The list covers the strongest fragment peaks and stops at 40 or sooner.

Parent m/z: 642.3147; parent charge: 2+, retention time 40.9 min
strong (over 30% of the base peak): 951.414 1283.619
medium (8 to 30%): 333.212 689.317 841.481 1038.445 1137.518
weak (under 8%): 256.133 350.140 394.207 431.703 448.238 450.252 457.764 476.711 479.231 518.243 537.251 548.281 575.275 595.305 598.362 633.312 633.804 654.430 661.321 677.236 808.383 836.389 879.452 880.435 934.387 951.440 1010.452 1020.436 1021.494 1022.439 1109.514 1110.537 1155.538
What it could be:
1. RTWMGGFDSVK (prob. 0.99)
PTMs: none | Error: +1.6 ppm | Intensity explained: 78% | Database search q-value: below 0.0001 | From protein: Galactose-specific lectin nattectin-like (LOC116046602, A0A8C9Z694) | Residues: 92-102
Labelled peaks:
* 333.212 = y(3)
* 448.238 = y(4)
* 575.275 = b(4)
* 595.305 = y(5)
* 633.312 = precursor-H2O^2+
* 633.804 = precursor-NH3^2+
* 661.321 = a(6)
* 689.317 = b(6)
* 836.389 = b(7)
* 934.387 = b(8)-NH3
* 951.414 = b(8)
* 1010.452 = a(9)
* 1020.436 = b(9)-H2O
* 1038.445 = b(9)
* 1109.514 = y(10)-H2O
* 1137.518 = b(10)
* 1283.619 = precursor

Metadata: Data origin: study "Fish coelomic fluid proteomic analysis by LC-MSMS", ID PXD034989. Proteolysis: trypsin. Spectra were acquired on timsTOF Pro.